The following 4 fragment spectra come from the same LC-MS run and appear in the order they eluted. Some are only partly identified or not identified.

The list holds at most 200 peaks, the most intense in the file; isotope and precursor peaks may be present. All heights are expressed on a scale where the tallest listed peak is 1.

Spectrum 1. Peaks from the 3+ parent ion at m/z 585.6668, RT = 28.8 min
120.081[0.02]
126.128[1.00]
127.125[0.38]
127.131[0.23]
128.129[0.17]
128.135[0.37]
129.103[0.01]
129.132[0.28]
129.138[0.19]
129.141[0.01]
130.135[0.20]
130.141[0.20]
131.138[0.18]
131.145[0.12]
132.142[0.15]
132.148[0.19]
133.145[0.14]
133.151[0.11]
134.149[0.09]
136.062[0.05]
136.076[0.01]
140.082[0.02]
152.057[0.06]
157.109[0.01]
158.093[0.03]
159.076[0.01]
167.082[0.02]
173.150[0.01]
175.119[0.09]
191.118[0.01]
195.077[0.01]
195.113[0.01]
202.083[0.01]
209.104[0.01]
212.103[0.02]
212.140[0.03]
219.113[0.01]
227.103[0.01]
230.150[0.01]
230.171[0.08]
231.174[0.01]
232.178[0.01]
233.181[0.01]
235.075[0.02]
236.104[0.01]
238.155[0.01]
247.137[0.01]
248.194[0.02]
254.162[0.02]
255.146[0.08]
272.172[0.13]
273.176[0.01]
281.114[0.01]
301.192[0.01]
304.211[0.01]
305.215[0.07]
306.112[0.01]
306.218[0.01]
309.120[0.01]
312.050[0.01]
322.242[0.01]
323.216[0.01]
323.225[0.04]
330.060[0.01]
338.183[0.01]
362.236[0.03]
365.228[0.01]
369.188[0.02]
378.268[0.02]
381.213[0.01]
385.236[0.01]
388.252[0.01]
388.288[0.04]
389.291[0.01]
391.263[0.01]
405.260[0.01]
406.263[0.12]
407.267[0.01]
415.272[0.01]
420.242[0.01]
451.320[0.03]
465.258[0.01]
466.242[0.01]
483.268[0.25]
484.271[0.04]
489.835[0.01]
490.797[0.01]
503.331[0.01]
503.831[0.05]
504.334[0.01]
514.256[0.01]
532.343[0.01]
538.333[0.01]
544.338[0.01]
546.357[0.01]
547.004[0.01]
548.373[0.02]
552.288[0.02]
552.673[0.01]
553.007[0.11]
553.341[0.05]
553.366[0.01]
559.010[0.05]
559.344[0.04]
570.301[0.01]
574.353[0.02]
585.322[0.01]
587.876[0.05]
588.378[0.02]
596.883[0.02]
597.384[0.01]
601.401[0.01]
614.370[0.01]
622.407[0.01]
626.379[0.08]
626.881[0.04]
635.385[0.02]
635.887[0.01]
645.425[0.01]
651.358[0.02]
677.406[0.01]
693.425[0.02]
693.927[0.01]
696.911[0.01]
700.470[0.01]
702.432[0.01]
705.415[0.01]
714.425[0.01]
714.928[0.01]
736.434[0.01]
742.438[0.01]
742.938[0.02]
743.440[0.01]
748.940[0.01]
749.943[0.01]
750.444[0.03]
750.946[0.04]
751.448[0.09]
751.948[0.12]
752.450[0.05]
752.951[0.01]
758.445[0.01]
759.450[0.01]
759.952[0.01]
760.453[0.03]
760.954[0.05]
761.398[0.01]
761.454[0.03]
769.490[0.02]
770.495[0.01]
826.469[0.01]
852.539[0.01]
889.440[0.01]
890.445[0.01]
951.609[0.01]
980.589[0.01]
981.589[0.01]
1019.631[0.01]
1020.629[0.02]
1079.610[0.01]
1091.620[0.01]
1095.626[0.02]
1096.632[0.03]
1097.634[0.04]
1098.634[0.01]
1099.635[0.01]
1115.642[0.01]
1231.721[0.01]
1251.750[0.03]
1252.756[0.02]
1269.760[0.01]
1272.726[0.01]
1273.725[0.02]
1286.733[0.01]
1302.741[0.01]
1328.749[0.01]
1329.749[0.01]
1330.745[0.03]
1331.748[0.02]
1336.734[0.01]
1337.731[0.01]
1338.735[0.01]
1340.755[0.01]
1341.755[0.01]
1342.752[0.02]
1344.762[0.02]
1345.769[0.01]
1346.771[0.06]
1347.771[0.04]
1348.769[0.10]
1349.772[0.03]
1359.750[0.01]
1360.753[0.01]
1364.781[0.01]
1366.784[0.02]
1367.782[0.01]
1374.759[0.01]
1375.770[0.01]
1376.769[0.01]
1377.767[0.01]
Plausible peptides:
1. (+304.21)-TPAK(+304.21)VS(+79.97)PNPR	very strong
Bond coverage: 7 of 9
Fragment annotation: 126.128 [reporter] | 127.125 [reporter] | 127.131 [reporter] | 128.129 [reporter] | 128.135 [reporter] | 129.132 [reporter] | 129.138 [reporter] | 129.141 [reporter] | 130.135 [reporter] | 130.141 [reporter] | 131.138 [reporter] | 131.145 [reporter] | 132.142 [reporter] | 132.148 [reporter] | 133.145 [reporter] | 133.151 [reporter] | 134.149 [reporter] | 157.109 [y1-H2O] | 158.093 [y1-NH3] | 175.119 [y1] | 254.162 [y2-H2O] | 255.146 [y2-NH3] | 272.172 [y2] | 273.176 [y2+i] | 305.215 [cleaved tag] | 306.218 [cleaved tag+i] | 369.188 [y3-NH3] | 378.268 [a1] | 406.263 [b1] | 407.267 [b1+i] | 465.258 [y4-H2O] | 466.242 [y4-NH3] | 483.268 [y4] | 484.271 [y4+i] | 503.831 [b4^2] | 504.334 [b4^2+i] | 546.357 [a3] | 552.288 [y5-H3PO4] | 553.007 [precursor-H3PO4^3] | 553.341 [precursor-H3PO4^3+i] | 553.366 [b5^2] | 574.353 [b3] | 587.876 [b6-H3PO4^2] | 588.378 [b6-H3PO4^2+i] | 601.401 [PAK(+304.21) internal] | 626.379 [y9-H3PO4^2] | 626.881 [y9-H3PO4^2+i] | 651.358 [y6-H3PO4] | 693.425 [b8-H3PO4^2] | 693.927 [b8-H3PO4^2+i] | 700.470 [PAK(+304.21)V internal] | 1251.750 [y9-H3PO4] | 1252.756 [y9-H3PO4+i] | 1272.726 [b6]

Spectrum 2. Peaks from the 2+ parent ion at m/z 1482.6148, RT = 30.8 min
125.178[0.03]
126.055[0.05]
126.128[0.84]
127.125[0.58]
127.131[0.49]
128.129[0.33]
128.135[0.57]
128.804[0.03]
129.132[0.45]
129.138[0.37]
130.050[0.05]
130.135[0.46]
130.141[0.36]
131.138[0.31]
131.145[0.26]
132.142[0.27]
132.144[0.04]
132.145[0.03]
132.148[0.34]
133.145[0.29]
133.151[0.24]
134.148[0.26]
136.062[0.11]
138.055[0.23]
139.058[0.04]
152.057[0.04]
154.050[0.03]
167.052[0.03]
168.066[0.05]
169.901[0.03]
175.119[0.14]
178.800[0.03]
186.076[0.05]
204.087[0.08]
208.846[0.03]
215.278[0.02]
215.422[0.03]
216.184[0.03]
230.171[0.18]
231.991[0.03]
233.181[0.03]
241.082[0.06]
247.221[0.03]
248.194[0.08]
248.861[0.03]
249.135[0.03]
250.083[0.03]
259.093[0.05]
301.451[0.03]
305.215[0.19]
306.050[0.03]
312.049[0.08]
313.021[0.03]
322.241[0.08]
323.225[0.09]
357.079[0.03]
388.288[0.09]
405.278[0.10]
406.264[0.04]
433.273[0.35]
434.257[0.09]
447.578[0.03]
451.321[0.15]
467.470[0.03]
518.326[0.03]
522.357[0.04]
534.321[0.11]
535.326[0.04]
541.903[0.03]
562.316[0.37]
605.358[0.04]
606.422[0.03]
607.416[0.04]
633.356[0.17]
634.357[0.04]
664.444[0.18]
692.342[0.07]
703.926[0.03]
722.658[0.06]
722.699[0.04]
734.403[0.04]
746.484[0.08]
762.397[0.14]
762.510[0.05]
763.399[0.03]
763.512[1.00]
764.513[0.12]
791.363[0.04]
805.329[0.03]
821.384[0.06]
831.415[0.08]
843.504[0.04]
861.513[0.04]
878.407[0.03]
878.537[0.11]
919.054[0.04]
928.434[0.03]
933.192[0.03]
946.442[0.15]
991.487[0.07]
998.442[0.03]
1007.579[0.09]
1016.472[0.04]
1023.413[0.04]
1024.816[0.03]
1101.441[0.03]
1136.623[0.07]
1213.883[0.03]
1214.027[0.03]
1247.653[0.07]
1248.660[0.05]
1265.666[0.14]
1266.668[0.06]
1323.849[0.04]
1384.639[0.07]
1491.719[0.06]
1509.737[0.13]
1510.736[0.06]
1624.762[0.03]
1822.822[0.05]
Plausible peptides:
1. (+304.21)-QEAES(+79.97)DS(+79.97)EDEDEEEDVGK(+304.21)R	very strong
Bond coverage: 14 of 18
Fragment annotation: 126.128 [reporter] | 127.125 [reporter] | 127.131 [reporter] | 128.129 [reporter] | 128.135 [reporter] | 129.132 [reporter] | 129.138 [reporter] | 130.135 [reporter] | 130.141 [reporter] | 131.138 [reporter] | 131.145 [reporter] | 132.142 [reporter] | 132.144 [reporter] | 132.145 [reporter] | 132.148 [reporter] | 133.145 [reporter] | 133.151 [reporter] | 134.148 [reporter] | 175.119 [y1] | 241.082 [EE-H2O internal] | 259.093 [EE internal] | 305.215 [cleaved tag] | 405.278 [a1] | 433.273 [b1] | 534.321 [a2] | 535.326 [a2+i] | 562.316 [b2] | 605.358 [a3] | 607.416 [y2] | 633.356 [b3] | 634.357 [b3+i] | 664.444 [y3] | 734.403 [a4] | 746.484 [y4-NH3] | 762.397 [b4] | 763.399 [b4+i] | 763.512 [y4] | 764.513 [y4+i] | 831.415 [b5-H3PO4] | 861.513 [y5-NH3] | 878.537 [y5] | 946.442 [b6-H3PO4] | 1007.579 [y6] | 1136.623 [y7] | 1247.653 [y8-H2O] | 1248.660 [y8-H2O+i] | 1265.666 [y8] | 1266.668 [y8+i] | 1491.719 [y10-H2O] | 1509.737 [y10] | 1510.736 [y10+i] | 1624.762 [y11] | 1822.822 [y13-H3PO4]

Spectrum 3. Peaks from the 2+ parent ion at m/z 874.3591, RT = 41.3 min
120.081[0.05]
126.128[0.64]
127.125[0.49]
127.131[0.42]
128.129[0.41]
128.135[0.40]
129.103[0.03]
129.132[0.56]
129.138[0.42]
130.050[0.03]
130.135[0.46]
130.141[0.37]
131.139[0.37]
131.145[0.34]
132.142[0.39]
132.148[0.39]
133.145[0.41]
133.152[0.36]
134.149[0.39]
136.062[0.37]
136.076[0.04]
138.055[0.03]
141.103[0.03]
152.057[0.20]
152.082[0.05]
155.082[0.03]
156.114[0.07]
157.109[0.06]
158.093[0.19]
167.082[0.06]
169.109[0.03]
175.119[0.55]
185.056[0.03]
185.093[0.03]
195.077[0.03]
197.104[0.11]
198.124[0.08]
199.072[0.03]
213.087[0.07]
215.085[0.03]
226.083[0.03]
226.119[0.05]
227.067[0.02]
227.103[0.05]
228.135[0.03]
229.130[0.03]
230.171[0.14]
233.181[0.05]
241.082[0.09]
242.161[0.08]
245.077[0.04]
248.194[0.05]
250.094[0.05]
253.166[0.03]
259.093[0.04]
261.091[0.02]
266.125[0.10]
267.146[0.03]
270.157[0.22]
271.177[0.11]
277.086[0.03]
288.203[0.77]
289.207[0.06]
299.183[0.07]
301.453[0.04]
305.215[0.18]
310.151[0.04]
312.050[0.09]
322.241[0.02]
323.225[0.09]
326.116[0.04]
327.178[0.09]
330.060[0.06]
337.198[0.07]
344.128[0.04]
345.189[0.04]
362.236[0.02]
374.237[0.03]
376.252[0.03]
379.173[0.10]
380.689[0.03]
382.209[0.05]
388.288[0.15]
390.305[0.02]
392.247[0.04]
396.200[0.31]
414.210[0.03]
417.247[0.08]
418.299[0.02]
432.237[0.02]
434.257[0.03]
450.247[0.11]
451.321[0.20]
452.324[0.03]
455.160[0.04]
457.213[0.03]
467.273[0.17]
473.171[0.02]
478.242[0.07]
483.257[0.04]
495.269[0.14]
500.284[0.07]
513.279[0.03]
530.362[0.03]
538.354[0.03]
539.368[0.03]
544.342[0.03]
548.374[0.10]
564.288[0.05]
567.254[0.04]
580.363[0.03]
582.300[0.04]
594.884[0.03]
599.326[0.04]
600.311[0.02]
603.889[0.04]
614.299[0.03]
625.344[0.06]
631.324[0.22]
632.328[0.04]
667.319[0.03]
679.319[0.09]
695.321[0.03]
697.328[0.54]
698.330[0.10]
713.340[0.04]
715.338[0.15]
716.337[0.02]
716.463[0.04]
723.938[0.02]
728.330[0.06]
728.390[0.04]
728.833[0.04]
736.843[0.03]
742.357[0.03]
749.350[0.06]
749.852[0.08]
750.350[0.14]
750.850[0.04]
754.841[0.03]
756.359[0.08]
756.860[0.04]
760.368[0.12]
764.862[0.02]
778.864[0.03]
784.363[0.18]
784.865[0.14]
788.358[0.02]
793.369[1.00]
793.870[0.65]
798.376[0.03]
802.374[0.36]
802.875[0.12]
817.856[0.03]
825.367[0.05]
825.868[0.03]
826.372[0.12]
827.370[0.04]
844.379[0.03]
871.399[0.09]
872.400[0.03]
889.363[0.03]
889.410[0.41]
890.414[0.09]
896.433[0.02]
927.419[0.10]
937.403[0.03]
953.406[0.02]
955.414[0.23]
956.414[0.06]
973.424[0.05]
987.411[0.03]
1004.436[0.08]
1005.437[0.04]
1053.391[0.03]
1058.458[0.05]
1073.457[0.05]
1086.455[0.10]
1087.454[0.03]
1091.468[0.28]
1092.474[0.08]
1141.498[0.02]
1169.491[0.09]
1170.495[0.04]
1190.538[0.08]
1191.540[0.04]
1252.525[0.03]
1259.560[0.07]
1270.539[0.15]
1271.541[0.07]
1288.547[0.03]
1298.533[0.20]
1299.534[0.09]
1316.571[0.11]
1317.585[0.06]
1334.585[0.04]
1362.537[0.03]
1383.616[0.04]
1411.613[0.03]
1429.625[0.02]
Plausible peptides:
1. (+42.01)-ARGS(+79.97)VSDEEMM(+15.99)ELR	strong
2. (+42.01)-ARGSVS(+79.97)DEEMM(+15.99)ELR	very weak
The site of the modification is ambiguous.
Bond coverage: 7 of 13
Fragment annotation, taking the likeliest candidate: 126.128 [reporter] | 127.125 [reporter] | 127.131 [reporter] | 128.129 [reporter] | 128.135 [reporter] | 129.132 [reporter] | 129.138 [reporter] | 130.135 [reporter] | 130.141 [reporter] | 131.139 [reporter] | 131.145 [reporter] | 132.142 [reporter] | 132.148 [reporter] | 133.145 [reporter] | 133.152 [reporter] | 134.149 [reporter] | 157.109 [y1-H2O] | 158.093 [y1-NH3] | 175.119 [y1] | 242.161 [a2] | 270.157 [b2] | 271.177 [y2-NH3] | 288.203 [y2] | 289.207 [y2+i] | 299.183 [a3] | 310.151 [b3-NH3] | 327.178 [b3] | 396.200 [b4-H3PO4] | 417.247 [y3] | 495.269 [b5-H3PO4] | 500.284 [y4-CH4SO] | 582.300 [b6-H3PO4] | 631.324 [y5-CH4SO] | 632.328 [y5-CH4SO+i] | 695.321 [y5] | 697.328 [b7-H3PO4] | 698.330 [b7-H3PO4+i] | 760.368 [y6-CH4SO] | 825.367 [precursor-H3PO4^2] | 825.868 [precursor-H3PO4^2+i] | 826.372 [b8-H3PO4] | 827.370 [b8-H3PO4+i] | 889.410 [y7-CH4SO] | 890.414 [y7-CH4SO+i] | 953.406 [y7] | 955.414 [b9-H3PO4] | 956.414 [b9-H3PO4+i] | 1004.436 [y8-CH4SO] | 1005.437 [y8-CH4SO+i] | 1053.391 [b9] | 1086.455 [b10-H3PO4] | 1087.454 [b10-H3PO4+i] | 1091.468 [y9-CH4SO] | 1092.474 [y9-CH4SO+i] | 1190.538 [y10-CH4SO] | 1191.540 [y10-CH4SO+i] | 1362.537 [b12-H3PO4]

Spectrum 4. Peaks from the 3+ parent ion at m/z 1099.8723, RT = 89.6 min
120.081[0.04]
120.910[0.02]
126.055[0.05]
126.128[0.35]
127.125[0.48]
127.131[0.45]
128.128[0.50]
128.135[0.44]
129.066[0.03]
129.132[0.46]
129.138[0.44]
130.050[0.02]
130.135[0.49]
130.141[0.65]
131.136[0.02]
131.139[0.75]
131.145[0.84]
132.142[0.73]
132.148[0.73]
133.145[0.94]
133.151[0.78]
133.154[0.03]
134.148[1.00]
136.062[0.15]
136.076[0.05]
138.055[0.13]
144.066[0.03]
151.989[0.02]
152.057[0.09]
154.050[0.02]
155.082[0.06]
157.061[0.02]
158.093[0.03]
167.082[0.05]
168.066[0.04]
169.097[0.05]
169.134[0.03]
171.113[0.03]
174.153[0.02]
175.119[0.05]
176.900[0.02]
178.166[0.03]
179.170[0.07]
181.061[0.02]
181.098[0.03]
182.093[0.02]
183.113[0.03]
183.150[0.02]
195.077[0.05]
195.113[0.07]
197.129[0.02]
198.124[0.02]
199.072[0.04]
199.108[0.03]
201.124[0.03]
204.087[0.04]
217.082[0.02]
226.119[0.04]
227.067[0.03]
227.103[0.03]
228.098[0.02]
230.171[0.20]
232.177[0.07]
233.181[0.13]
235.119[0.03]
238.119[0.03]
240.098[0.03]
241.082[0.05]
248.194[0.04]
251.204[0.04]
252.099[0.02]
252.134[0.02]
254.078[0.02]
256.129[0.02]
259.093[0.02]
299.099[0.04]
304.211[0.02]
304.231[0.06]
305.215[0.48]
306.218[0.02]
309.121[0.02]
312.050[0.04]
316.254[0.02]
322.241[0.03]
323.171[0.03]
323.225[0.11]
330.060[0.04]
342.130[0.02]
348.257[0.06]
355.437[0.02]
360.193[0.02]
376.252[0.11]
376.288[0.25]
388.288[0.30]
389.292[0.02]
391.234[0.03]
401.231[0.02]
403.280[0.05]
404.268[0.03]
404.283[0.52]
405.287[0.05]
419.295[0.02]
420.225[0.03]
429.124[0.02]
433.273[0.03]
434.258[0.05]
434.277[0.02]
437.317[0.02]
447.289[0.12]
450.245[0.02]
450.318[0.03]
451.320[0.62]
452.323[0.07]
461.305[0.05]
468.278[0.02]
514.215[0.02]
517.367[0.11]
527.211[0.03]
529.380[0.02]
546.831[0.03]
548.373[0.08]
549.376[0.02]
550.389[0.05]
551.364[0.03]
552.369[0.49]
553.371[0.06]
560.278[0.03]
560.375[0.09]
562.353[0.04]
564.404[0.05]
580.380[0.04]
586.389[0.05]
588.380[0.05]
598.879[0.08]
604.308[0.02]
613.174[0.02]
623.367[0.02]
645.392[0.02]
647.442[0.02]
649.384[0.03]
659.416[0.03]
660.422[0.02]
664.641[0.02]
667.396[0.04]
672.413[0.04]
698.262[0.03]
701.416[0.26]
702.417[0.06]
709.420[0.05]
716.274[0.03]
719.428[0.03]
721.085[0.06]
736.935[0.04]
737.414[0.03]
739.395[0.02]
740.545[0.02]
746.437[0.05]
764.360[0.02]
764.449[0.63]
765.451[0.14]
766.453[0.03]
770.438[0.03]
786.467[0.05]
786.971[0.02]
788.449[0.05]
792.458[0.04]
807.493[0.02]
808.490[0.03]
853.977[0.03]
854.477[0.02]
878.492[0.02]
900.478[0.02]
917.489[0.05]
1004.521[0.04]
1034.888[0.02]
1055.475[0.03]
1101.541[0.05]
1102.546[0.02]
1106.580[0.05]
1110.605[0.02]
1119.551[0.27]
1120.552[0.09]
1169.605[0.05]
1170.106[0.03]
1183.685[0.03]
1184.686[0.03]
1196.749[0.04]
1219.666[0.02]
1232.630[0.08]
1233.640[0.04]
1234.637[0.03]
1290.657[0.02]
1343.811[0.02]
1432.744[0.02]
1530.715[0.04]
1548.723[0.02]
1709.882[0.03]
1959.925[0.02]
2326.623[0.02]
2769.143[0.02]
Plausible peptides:
1. (+304.21)-VISDS(+79.97)ESDIGGS(+79.97)DVEFK(+304.21)PDTK(+304.21)	weak
2. (+304.21)-VISDSES(+79.97)DIGGS(+79.97)DVEFK(+304.21)PDTK(+304.21)	very weak
3. (+304.21)-VIS(+79.97)DSESDIGGS(+79.97)DVEFK(+304.21)PDTK(+304.21)	very weak
The site of the modification is ambiguous.
Fragment annotation, taking the likeliest candidate: 120.081 [immonium F] | 126.128 [reporter] | 127.125 [reporter] | 127.131 [reporter] | 128.128 [reporter] | 128.135 [reporter] | 129.132 [reporter] | 129.138 [reporter] | 130.135 [reporter] | 130.141 [reporter] | 131.136 [reporter] | 131.139 [reporter] | 131.145 [reporter] | 132.142 [reporter] | 132.148 [reporter] | 133.145 [reporter] | 133.151 [reporter] | 133.154 [reporter] | 134.148 [reporter] | 171.113 [IG internal] | 183.113 [IS-H2O internal] | 199.072 [ES-H2O internal] | 201.124 [IS internal] | 217.082 [ES internal] | 305.215 [cleaved tag] | 306.218 [cleaved tag+i] | 376.288 [a1] | 404.283 [b1] | 405.287 [b1+i] | 451.320 [y1] | 452.323 [y1+i] | 517.367 [b2] | 552.369 [y2] | 553.371 [y2+i] | 580.380 [FK(+304.21) internal] | 586.389 [b3-H2O] | 598.879 [y5^2] | 645.392 [K(+304.21)PD internal] | 649.384 [y3-H2O] | 667.396 [y3] | 672.413 [y6^2] | 701.416 [b4-H2O] | 702.417 [b4-H2O+i] | 709.420 [EFK(+304.21) internal] | 719.428 [b4] | 736.935 [y7^2] | 746.437 [y4-H2O] | 764.449 [y4] | 765.451 [y4+i] | 766.453 [y4+2i] | 786.467 [y8^2] | 786.971 [y8^2+i] | 788.449 [b5-H3PO4] | 792.458 [FK(+304.21)PD internal] | 808.490 [VEFK(+304.21) internal] | 878.492 [y10-H3PO4^2] | 917.489 [b6-H3PO4] | 1004.521 [b7-H3PO4] | 1119.551 [b8-H3PO4] | 1120.552 [b8-H3PO4+i] | 1196.749 [y5] | 1232.630 [b9-H3PO4] | 1233.640 [b9-H3PO4+i] | 1234.637 [b9-H3PO4+2i] | 1343.811 [y6]

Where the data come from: The sample material stems from Mus musculus. Sample details: run type: fraction series; material: leukemia cells from xenograft; health: CRLF2-rearranged Ph-like B-cell acute lymphoblastic leukemia; treatment: ruxolitinib in vivo; extract: TiO2 phosphopeptide enrichment; mixed channels: ruxolitinib 0, 3, 7, 28, 56 days in two xenograft models; fraction: 3. Protein cleavage by trypsin. Instrument: Q Exactive HF; fragmentation: HCD.